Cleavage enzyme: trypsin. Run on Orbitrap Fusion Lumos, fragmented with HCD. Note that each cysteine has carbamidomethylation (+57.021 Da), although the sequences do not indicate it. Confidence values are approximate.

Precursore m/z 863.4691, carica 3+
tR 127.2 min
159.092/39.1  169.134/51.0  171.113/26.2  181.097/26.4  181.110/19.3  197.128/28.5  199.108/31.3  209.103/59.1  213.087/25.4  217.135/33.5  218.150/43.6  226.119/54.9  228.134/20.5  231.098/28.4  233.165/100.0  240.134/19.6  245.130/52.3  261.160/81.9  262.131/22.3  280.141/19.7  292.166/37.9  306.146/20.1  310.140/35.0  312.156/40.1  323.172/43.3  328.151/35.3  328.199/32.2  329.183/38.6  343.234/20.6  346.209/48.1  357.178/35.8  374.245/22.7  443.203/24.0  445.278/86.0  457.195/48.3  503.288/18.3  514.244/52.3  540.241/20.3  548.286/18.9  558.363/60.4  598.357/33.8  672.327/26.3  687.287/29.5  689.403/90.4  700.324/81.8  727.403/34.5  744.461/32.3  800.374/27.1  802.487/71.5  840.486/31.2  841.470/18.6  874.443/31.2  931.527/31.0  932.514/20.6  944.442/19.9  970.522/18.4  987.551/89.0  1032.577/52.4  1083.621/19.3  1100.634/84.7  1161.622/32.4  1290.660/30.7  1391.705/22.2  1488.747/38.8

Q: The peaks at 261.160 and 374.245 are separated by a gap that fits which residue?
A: The distance between the peaks is 113.085, which fits the residue mass of leucine or isoleucine (L/I), 113.084.

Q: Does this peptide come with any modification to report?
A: Yes, it carries deamidation on Q4.

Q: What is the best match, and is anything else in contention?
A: LFLQ[Deamidated]KINELPTEETEIMIVQAK (95%)

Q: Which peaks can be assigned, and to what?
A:
internal PT-CO 171.113
internal PT-H2O 181.097
internal PT 199.108
internal TE-H2O 213.087
y2 218.150
internal IN 228.134
internal TE 231.098
a2 233.165
internal IM 245.130
b2 261.160
internal PTE-H2O 310.140
internal PTE 328.151
y3-H2O 328.199
y3-NH3 329.183
y3 346.209
internal INE 357.178
b3 374.245
y4 445.278
internal PTEE 457.195
b4 503.288
y5 558.363
internal PTEETE 687.287
y6 689.403
b6 744.461
y7 802.487
y8 931.527
b8-NH3 970.522
b8 987.551
y9 1032.577
b9-NH3 1083.621
b9 1100.634
y10 1161.622
y11 1290.660
y12 1391.705

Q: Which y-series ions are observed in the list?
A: y2, y3, y4, y5, y6, y7, y8, y9, y10, y11 and y12.

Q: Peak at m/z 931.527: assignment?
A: The identity of the m/z 931.527 peak is y8: the last 8 residues (EIMIVQAK), charge 1+.

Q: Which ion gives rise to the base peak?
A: mz=233.165; ion=a2; description=the first 2 residues (LF), charge 1+, minus CO